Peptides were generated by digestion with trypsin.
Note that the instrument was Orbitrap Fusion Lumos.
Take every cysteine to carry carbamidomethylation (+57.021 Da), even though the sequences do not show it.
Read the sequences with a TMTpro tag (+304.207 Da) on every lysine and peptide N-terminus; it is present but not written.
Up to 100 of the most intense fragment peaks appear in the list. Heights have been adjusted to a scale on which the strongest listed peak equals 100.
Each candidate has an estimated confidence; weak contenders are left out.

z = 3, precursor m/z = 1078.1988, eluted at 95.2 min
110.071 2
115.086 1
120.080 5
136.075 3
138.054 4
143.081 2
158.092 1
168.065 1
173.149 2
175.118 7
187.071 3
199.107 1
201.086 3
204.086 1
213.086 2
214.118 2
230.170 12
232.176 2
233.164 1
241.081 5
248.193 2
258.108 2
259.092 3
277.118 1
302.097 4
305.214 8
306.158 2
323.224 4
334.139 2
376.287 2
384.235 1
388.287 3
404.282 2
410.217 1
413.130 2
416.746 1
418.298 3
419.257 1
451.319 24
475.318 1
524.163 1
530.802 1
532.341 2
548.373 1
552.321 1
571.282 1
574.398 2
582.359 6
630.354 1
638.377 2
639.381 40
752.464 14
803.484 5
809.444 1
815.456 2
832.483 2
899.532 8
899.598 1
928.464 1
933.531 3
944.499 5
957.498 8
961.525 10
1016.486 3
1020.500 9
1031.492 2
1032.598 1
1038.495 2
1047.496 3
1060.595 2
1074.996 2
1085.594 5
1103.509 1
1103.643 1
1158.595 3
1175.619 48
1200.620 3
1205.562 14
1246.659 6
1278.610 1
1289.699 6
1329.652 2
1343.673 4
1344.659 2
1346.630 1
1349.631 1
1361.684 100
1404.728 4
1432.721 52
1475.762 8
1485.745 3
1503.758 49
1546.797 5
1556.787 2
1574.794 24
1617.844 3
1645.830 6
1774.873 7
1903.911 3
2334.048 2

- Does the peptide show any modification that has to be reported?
  No modifications to list.

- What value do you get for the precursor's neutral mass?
  Taking the proton mass 1.00728 off the m/z and then multiplying by 3 gives 3231.575 Da.

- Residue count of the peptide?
  24 amino acid residues.

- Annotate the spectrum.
  115.086 AA-28 internal, 120.080 immonium F, 143.081 AA internal, 187.071 DA internal, 201.086 AE internal, 214.118 AAA internal, 241.081 EE-18 internal, 258.108 ADA internal, 259.092 EE internal, 277.118 EF internal, 302.097 DAD internal, 305.214 cleaved tag, 334.139 GEF internal, 416.746 b4^2, 418.298 b1, 451.319 y1, 530.802 b6^2, 574.398 b2, 582.359 y2, 639.381 y3, 752.464 y4, 815.456 b4-17, 832.483 b4, 899.532 y5, 933.531 a5, 944.499 b5-17, 961.525 b5, 1032.598 a6, 1060.595 b6, 1085.594 y7, 1158.595 b7-17, 1175.619 b7, 1200.620 y8, 1246.659 b8, 1343.673 b9-18, 1344.659 b9-17, 1361.684 b9, 1404.728 a10, 1432.721 b10, 1475.762 a11, 1485.745 b11-18, 1503.758 b11, 1546.797 a12, 1556.787 b12-18, 1574.794 b12, 1617.844 a13, 1645.830 b13, 1774.873 b14, 1903.911 b15, 2334.048 b19

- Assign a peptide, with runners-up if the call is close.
  LREEEVDADAAAAEEEDGEFLGMK - 99%

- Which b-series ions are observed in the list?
  b1, b2, b4, b5, b6, b7, b8, b9, b10, b11, b12, b13, b14, b15 and b19.

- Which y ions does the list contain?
  y1, y2, y3, y4, y5, y7 and y8.

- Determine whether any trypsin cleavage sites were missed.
  Uncut after R2; total 1.